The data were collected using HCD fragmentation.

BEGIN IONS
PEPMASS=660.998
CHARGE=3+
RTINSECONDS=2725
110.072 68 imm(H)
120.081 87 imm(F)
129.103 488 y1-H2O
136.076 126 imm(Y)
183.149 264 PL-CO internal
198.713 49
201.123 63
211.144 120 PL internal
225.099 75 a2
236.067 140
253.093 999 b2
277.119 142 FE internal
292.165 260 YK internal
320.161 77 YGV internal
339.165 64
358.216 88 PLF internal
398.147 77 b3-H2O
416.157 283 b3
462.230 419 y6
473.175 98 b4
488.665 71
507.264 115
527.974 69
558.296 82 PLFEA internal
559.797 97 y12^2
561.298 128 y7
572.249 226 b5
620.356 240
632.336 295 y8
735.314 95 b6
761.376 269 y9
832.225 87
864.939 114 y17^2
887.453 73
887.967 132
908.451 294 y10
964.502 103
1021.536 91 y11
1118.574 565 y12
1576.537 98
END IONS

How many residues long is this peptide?
A total of 19 residues.

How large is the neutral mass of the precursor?
Evaluating 3 × (m/z − 1.00728) gives 1979.972 Da.

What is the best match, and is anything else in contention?
DHYGVYKPLFEAVGGSGGK, 99%

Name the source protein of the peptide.
V-type proton ATPase subunit d 2 (ATP6V0D2, Q8N8Y2), residues 269 to 287.

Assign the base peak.
Ion: b2. m/z: 253.093. Corresponds to the first 2 residues (DH), charge 1+.